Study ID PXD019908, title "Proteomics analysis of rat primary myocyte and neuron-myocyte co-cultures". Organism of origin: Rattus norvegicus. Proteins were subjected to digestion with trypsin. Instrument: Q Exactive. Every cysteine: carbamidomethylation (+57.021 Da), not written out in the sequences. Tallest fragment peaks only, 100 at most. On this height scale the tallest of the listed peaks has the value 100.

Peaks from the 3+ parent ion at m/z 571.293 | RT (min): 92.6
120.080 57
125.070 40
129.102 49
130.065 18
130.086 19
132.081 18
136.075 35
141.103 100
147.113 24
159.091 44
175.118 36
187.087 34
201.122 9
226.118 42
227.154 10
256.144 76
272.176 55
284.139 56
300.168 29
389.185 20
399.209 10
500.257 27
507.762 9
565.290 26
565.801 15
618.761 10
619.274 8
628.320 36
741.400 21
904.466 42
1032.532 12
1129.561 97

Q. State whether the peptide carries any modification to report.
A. None to report.

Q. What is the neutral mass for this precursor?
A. 1710.857 Da [(m/z − 1.00728) × 3].

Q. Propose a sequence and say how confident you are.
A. LWPWPQYIQTSHR
Estimated confidence: almost certain, 99%

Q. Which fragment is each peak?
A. y9 1129.561, internal-WP-CO 256.144, internal-WP 284.139, a2 272.176, immonium W 159.091, internal-PQ 226.118, y7 904.466, y1 175.118, y5 628.320, immonium Y 136.075, b2 300.168, y4 500.257, y9++ 565.290, y6 741.400, y8 1032.532, y3 399.209, y8-H2O++ 507.762

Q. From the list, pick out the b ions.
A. b2.

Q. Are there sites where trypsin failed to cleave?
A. None present.